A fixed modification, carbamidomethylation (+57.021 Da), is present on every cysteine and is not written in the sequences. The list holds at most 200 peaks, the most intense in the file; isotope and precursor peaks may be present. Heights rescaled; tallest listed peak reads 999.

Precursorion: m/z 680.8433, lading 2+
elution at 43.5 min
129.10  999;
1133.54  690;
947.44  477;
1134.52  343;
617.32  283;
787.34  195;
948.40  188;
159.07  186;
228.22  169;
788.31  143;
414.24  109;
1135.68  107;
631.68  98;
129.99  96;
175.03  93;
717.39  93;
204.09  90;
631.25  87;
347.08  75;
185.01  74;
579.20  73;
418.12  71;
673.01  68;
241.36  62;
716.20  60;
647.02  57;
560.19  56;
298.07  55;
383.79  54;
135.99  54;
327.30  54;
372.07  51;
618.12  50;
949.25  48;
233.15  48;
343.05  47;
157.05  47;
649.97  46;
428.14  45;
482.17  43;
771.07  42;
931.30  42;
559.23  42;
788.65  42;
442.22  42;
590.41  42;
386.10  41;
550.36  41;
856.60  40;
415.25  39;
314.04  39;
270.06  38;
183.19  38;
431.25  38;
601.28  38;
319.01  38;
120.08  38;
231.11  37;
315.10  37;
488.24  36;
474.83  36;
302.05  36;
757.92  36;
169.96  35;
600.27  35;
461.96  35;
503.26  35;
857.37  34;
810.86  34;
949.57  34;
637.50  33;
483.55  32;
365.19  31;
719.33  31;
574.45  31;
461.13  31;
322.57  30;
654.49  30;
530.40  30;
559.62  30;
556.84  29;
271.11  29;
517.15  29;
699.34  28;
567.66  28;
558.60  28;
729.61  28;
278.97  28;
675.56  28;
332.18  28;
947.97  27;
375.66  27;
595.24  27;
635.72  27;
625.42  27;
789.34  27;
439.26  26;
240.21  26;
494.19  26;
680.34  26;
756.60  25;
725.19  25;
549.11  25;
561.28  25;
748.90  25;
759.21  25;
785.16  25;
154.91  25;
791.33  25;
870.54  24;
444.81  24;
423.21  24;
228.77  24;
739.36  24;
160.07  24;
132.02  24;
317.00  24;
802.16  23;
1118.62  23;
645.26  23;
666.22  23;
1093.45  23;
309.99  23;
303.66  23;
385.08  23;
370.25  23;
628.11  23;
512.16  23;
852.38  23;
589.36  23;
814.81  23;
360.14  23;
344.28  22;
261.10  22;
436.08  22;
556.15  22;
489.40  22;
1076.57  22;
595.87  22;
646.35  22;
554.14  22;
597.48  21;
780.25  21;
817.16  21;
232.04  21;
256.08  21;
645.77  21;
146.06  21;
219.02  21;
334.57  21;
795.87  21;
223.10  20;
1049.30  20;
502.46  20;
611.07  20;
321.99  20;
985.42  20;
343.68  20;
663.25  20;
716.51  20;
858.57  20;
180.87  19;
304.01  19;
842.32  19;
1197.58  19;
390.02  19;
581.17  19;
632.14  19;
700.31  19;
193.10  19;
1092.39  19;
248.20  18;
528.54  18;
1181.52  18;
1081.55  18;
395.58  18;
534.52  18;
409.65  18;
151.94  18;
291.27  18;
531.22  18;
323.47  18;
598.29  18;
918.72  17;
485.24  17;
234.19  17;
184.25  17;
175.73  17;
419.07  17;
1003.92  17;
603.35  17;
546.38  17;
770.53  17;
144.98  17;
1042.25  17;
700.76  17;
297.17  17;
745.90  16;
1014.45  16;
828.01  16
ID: VKWCAVGQQER, 0.99
Modified residues: only the fixed ones
Molecular formula: C58H93N19O17S
Matched intensity: 29%
Bond coverage: 8 of 10
Organism: Mus musculus
Precursor neutral mass: 1359.672 Da
Fragment ions: 175.03 is y1, 560.19 is y4, 617.32 is y5, 787.34 is y7, 947.44 is y8, 1133.54 is y9, 631.68 is y10++, 228.22 is b2, 414.24 is b3, 645.26 is b5, 159.07 is immonium W, 561.28 is y4 13C, 618.12 is y5 13C, 1134.52 is y9 13C

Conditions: This sample is of Mus musculus origin. Digestion protease: trypsin. Fragment tolerance: 0.5 m/z.